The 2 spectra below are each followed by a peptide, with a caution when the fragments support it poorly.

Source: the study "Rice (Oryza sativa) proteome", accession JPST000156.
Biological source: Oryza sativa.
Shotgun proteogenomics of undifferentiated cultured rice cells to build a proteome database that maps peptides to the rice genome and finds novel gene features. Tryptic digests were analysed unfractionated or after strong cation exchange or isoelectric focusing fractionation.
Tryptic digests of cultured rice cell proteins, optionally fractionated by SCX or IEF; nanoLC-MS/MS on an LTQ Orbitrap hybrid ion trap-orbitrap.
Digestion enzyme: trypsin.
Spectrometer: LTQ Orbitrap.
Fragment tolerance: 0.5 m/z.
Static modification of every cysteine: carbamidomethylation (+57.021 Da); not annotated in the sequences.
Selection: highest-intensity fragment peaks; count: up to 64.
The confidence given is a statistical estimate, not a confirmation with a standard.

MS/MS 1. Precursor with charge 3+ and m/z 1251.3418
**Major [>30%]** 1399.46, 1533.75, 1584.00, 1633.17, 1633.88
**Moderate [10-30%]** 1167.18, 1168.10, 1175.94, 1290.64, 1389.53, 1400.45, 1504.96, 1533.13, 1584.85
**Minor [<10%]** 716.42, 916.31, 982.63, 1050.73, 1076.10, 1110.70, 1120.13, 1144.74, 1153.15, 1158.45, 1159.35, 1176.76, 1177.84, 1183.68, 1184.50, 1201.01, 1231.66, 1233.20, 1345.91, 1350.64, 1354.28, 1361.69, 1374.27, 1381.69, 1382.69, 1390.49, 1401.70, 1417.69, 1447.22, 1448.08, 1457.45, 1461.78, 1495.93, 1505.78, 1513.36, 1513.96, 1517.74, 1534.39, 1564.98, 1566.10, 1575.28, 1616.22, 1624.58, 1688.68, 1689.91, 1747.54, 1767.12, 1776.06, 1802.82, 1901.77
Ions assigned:
y6: 716.42
y8: 916.31
y12: 1399.46
y17++: 982.63
y22++: 1290.64
y23++: 1354.28
y24++: 1389.53
y25++: 1447.22
y26++: 1504.96
y27++: 1533.75
y29++: 1633.17
b18: 1901.77
b26++: 1417.69
b28++: 1517.74
b31++: 1688.68
y12-H2O: 1381.69
b22-H2O++ or y20-NH3++: 1167.18
b22++ or y20++: 1175.94
y28++ or y14: 1584.00
Matches:
  TVGNIVTGDDAQTQCIIDHQALPCLLSLLTQNLK isolated at M+2: 50%
  TVGN(deam)IVTGDDAQTQCIIDHQALPCLLSLLTQNLK isolated at M+1: 45%
Either deamidation, or the instrument picked a heavier isotope.
From protein: Importin subunit alpha-1a (Os01g0253300, Q71VM4)
Position in protein: 307-340

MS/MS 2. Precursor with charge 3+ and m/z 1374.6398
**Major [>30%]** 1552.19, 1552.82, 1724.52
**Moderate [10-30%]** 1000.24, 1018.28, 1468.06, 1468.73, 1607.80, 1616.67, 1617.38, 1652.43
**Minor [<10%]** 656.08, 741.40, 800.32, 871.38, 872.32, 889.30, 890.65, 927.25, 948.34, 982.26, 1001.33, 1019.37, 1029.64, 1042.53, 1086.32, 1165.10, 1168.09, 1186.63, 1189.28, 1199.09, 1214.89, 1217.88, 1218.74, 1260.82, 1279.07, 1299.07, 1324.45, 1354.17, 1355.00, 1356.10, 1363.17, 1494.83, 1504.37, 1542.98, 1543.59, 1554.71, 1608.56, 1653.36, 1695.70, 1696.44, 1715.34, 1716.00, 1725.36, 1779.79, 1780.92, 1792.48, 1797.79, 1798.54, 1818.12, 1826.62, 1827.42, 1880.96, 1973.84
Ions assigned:
y7: 741.40
y9: 927.25
y11: 1189.28
y16: 1779.79
y21++: 1165.10
y23++: 1279.07
y25++: 1363.17
y27++: 1468.06
y29++: 1552.19
y30++: 1616.67
y31++: 1652.43
y32++: 1695.70
y33++: 1724.52
y34++: 1797.79
y35++: 1826.62
y35+++: 1217.88
y38+++: 1299.07
b11: 1018.28
b13: 1186.63
b39++: 1973.84
y25-H2O++: 1354.17
y30-H2O++: 1607.80
y33-H2O++: 1715.34
b10-H2O: 871.38
b11-H2O: 1000.24
y29-H2O++ or y29-NH3++: 1543.59
b10-H2O isotope: 872.32
b11-H2O isotope: 1001.33
b11 isotope: 1019.37
y16 isotope: 1780.92
Matches:
  LLDGAGFGSAEPAPLPAEVSALYDSVFEQFDADHSGAVDR isolated at M+1: 90%
Elemental formula: C183H270N46O63
Calculated monoisotopic mass: 4119.9338 Da
Share of listed intensity explained: 58%